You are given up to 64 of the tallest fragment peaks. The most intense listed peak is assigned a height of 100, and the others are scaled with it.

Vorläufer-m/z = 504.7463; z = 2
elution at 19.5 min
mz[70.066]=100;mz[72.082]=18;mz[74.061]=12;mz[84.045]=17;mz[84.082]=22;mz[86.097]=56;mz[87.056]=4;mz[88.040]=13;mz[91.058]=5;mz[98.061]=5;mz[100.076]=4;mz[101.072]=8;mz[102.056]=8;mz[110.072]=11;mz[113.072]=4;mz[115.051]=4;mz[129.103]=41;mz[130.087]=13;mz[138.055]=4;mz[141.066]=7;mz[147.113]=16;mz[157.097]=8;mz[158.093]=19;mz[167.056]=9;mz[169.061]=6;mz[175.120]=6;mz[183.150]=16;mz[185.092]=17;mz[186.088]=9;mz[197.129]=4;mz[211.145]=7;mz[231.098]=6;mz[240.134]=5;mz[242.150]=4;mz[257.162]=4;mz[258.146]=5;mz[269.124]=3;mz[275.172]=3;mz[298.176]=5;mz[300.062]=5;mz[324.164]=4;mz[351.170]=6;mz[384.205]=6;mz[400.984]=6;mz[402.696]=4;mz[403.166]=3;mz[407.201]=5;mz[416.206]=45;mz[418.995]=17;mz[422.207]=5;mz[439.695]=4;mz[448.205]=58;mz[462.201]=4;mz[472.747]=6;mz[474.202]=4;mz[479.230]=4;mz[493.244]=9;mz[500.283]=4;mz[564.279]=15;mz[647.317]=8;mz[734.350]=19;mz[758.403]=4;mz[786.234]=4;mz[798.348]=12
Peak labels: y1 147.113 | y2 275.172 | y3 422.207 | y4 493.244 | y5 564.279 | y7 798.348 | y8^2+ 448.205 | b2 211.145 | b3 298.176 | y1-18 129.103 | y1-17 130.087 | y2-18 257.162 | y2-17 258.146 | y5-64 500.283 | y6-64 647.317 | y7-64 734.350 | y8-64^2+ 416.206 | y8-17^2+ 439.695 | a2 183.150 | precursor-64^2+ 472.747 | PS-28 internal 157.097 | PS internal 185.092 | PSM[Oxidation]A internal 403.166 | PSM[Oxidation]AA internal 474.202 | immonium P 70.066 | immonium Q-17 84.045 | immonium K-17 84.082 | immonium L/I 86.097 | immonium Q 101.072
Interpretation: LPSM[Oxidation]AAM[Oxidation]QK (confidence 99%)
Modifications: oxidation on M4 and oxidation on M7; Elemental formula: C41H73N11O14S2; Calculated monoisotopic mass: 1007.4780 Da; Mass error: +0.1 ppm; Measured neutral mass: 1007.478 Da; Order not shown by the fragments: none

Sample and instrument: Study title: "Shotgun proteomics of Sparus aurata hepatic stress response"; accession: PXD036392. The sample analysed here came from Sparus aurata. The sample: material: liver; trial: net handling; time: 45 days. Cleaved with trypsin. MS used: Q Exactive.